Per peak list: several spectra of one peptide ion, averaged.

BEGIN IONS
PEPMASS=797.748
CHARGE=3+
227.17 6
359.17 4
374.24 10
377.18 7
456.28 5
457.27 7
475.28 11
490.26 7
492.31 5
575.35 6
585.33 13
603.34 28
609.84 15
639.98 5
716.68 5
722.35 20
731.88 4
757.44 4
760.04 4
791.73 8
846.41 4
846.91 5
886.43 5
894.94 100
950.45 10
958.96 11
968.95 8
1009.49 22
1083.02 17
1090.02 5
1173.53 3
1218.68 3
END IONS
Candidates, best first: {"LLFTQPNDEDPLNHEAAVVLR": "90%"}
Modified residues: none
Calculated monoisotopic mass: 2390.2230 Da
Explained intensity: 91%
Ions assigned:
y7: 757.44
y11: 1218.68
y11++: 609.84
y13++: 731.88
y15++: 846.41
y16++: 894.94
y17++: 958.96
y18++: 1009.49
y19++: 1083.02
y19+++: 722.35
y20+++: 760.04
b2: 227.17
b3: 374.24
b4: 475.28
b5: 603.34
b10: 1173.53
y16-NH3++: 886.43
y17-NH3++: 950.45
b4-H2O: 457.27
b5-H2O: 585.33
a5: 575.35
precursor-H2O+++: 791.73
internal-FTQ-H2O: 359.17
internal-FTQ: 377.18
internal-LFTQ: 490.26
y15++ 13C: 846.91

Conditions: The sample was sourced from Zea mays. Fragmentation | CID.